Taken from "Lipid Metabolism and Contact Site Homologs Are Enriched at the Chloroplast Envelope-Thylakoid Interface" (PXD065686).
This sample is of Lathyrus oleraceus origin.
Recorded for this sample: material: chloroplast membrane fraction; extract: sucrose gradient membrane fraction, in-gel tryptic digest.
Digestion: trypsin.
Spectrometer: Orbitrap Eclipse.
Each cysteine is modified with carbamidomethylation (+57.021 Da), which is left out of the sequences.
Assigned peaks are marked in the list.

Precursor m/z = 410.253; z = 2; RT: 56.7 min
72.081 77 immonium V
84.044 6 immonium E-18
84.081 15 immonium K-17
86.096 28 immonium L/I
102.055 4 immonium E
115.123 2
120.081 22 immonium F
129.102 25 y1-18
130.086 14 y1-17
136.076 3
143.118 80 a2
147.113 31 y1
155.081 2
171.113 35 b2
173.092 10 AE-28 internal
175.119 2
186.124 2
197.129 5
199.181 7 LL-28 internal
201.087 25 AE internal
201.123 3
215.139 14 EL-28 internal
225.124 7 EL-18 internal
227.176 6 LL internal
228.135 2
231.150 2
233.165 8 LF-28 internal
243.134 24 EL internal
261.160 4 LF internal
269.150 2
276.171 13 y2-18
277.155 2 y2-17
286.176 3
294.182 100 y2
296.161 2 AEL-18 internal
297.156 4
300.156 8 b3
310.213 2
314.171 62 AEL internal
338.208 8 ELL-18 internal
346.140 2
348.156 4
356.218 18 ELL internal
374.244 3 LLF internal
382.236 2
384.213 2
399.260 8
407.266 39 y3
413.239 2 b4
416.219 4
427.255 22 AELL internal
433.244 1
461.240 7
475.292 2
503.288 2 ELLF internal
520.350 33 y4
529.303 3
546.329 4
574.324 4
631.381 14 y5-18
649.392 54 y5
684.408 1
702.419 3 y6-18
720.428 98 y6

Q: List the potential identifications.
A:
#1 VAELLFK (99%)

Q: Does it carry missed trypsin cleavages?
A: None were missed.

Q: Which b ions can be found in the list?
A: b2, b3 and b4.